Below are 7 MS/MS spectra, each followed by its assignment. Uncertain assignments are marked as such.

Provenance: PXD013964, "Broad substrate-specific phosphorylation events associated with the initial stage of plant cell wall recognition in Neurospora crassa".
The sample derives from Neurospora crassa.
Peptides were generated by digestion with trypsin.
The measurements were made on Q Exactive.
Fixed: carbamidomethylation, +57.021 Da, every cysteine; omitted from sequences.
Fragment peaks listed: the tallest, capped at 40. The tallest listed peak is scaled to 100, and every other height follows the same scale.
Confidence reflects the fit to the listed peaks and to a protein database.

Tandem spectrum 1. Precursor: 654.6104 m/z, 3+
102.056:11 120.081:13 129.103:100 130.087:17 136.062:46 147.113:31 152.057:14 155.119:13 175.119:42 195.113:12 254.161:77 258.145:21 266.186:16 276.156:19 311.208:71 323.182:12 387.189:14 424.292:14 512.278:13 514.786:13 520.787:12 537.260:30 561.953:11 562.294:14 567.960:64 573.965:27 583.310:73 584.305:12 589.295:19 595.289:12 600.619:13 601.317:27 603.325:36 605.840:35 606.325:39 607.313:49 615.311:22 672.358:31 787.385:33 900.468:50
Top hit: RPS(ph)M(ox)T(ph)PPRMEPPYAR
ID confidence: likely, 65%
Other candidates: RPS(ph)MT(ph)PPRM(ox)EPPYAR - long shot, 20%
Source protein: RCM-1 (rcm-1, V5INE2); Residues: 716-730; Observed mass: 1960.809 Da
Peak identities, assuming the first: y1 = 175.12 | y5 = 603.33 | y10(2+) = 607.31 | b2 = 254.16 | b3-H3PO4 = 323.18 | imm. E = 102.06

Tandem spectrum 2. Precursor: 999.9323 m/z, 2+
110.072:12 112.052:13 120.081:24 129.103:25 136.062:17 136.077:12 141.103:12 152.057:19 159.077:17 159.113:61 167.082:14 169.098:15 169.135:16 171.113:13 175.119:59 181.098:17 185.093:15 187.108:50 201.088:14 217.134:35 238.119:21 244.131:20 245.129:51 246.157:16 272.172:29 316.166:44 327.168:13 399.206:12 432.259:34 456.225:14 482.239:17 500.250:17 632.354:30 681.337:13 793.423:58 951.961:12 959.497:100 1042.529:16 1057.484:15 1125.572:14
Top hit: SVGT(ph)PFATTPS(ph)PTYSVAR
ID confidence: toss-up, 50%
Other candidates: SVGTPFATT(ph)PS(ph)PTYSVAR - long shot, 25%; SVGTPFAT(ph)TPS(ph)PTYSVAR - long shot, 10%
Source protein: RNA binding protein (NCU00556, Q7SF93); Residues: 89-106; Observed mass: 1997.850 Da
Peak identities, assuming the first: y1 = 175.12 | y2 = 246.16 | y4 = 432.26 | y7 = 793.42 | y9 = 1057.48 | b2 = 187.11 | b3 = 244.13 | y9-H3PO4 = 959.50 | b2-H2O = 169.10 | b4-H3PO4 = 327.17 | a2 = 159.11 | VA internal = 171.11 | PF-CO internal = 217.13 | PF internal = 245.13 | PFA internal = 316.17 | imm. F = 120.08 | imm. Y = 136.08

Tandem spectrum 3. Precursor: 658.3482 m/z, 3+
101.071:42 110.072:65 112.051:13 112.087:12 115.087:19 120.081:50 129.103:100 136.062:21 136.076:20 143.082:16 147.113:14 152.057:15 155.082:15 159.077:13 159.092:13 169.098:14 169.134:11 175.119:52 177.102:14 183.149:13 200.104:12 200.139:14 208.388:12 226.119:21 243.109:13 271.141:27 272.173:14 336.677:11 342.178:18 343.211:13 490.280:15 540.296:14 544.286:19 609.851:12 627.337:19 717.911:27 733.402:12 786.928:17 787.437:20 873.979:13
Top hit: KGVSS(ph)PVRQPSLLGPGSAR
ID confidence: likely, 65%
Other candidates: KGVS(ph)SPVRQPSLLGPGSAR - long shot, 20%
Source protein: Uncharacterized protein (NCU01597, Q1K563); Residues: 238-256; Observed mass: 1972.023 Da
Peak identities, assuming the first: y1 = 175.12 | y6 = 544.29 | y14(2+) = 717.91 | y18-H3PO4(2+) = 873.98 | b2-NH3 = 169.10 | b12-H3PO4(2+) = 609.85 | imm. Q = 101.07 | imm. R-NH3 = 112.09

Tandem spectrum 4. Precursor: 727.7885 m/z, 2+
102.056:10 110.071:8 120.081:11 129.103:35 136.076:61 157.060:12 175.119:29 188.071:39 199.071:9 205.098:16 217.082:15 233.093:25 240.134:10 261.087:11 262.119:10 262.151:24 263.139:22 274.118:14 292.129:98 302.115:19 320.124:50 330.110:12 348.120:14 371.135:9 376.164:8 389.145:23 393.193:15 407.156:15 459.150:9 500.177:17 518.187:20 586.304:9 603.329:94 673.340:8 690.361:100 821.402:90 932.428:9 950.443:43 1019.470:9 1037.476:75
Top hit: SS(ph)YSEMSPLMSR
ID confidence: likely, 80%
Other candidates: S(ph)SYSEMSPLMSR - long shot, 20%
Source protein: Nitrogen metabolite repression protein nmr (nmr, P23762); Residues: 36-47; Observed mass: 1453.562 Da
Peak identities, assuming the first: y1 = 175.12 | y2 = 262.15 | y3 = 393.19 | y5 = 603.33 | y6 = 690.36 | y7 = 821.40 | y8 = 950.44 | y9 = 1037.48 | y3-NH3 = 376.16 | y5-NH3 = 586.30 | y6-NH3 = 673.34 | y8-H2O = 932.43 | y9-H2O = 1019.47 | b2-H3PO4 = 157.06 | b3-H3PO4 = 320.12 | b4-H3PO4 = 407.16 | SE-H2O internal = 199.07 | SE internal = 217.08 | SEM-H2O internal = 330.11 | SEM internal = 348.12 | imm. E = 102.06 | imm. Y = 136.08

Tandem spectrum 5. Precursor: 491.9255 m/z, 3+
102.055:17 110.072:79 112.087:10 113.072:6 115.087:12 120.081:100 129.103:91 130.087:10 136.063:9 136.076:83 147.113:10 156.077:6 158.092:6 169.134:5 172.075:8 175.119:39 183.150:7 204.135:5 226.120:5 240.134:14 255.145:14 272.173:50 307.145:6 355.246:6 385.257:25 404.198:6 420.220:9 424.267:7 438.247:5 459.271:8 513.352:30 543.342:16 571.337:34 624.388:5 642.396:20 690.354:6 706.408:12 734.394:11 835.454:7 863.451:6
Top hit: RVVS(ph)FYEKLPR
ID confidence: near certain, 99%
PTMs: phosphorylation on S4; Share of listed intensity explained: 59%; Source protein: ATP synthase subunit F (NCU05220, Q7S8I6); Residues: 34-44; Observed mass: 1472.755 Da; Order not fixed by the main ion series: R1-V3, S4-Y6
Peak identities: y1 = 175.12 | y2 = 272.17 | y3 = 385.26 | y4 = 513.35 | y5 = 642.40 | b3 = 355.25 | y1-NH3 = 158.09 | y2-NH3 = 255.15 | y5-H2O = 624.39 | b2-NH3(2+) = 120.08 | b4-H3PO4 = 424.27 | b5-H3PO4 = 571.34 | b6-H3PO4 = 734.39 | b7-H3PO4 = 863.45 | precursor-H3PO4(3+) = 459.27 | imm. E = 102.06 | imm. R-NH3 = 112.09 | imm. Y = 136.08

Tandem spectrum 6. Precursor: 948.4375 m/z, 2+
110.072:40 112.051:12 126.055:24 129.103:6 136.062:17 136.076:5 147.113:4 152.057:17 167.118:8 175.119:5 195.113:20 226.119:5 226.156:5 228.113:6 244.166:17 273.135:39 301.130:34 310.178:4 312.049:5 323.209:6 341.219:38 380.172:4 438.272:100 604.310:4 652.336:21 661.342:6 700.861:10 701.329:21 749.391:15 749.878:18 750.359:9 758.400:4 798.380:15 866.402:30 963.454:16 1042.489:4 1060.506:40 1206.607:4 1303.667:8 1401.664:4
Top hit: HYPPPPQSAGSSAT(ph)PPPK
ID confidence: toss-up, 40%
Other candidates: HYPPPPQS(ph)AGSSATPPPK - long shot, 20%; HYPPPPQSAGSS(ph)ATPPPK - long shot, 15%; HYPPPPQSAGS(ph)SATPPPK - long shot, 10%
Source protein: Altered inheritance of mitochondria protein 24, mitochondrial (NCU04645, Q1K6G9); Residues: 49-66; Observed mass: 1894.860 Da
Peak identities, assuming the first: y1 = 147.11 | y2 = 244.17 | y3 = 341.22 | y4 = 438.27 | y14(2+) = 701.33 | y16(2+) = 798.38 | b2 = 301.13 | y1-H2O = 129.10 | y2-H2O = 226.16 | y3-H2O = 323.21 | y13-H3PO4 = 1206.61 | y14-H3PO4 = 1303.67 | y14-H3PO4(2+) = 652.34 | y15-H3PO4(2+) = 700.86 | y16-H3PO4(2+) = 749.39 | b3-H2O = 380.17 | a2 = 273.14 | PP-CO internal = 167.12 | PP internal = 195.11 | PQ internal = 226.12 | PPPPQS internal = 604.31 | imm. H = 110.07 | imm. Y = 136.08

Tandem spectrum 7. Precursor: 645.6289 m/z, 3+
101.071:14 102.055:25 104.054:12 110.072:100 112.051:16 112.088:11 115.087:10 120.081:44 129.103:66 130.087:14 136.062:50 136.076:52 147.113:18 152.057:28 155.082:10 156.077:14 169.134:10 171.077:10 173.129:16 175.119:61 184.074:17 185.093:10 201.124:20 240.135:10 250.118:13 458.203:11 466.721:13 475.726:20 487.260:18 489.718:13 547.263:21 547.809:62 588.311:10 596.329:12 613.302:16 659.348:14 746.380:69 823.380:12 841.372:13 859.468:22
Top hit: ERGDSINS(ph)HISATPSQR
ID confidence: toss-up, 50%
Other candidates: ERGDS(ph)INSHISATPSQR - toss-up, 50%
Source protein: Carnitine acetyl transferase (NCU01611, Q1K558); Residues: 587-603; Observed mass: 1933.865 Da
Peak identities, assuming the first: y1 = 175.12 | y4 = 487.26 | y5 = 588.31 | y6 = 659.35 | y7 = 746.38 | y8 = 859.47 | b4 = 458.20 | a1 = 102.06 | imm. Q = 101.07 | imm. H = 110.07 | imm. R-NH3 = 112.09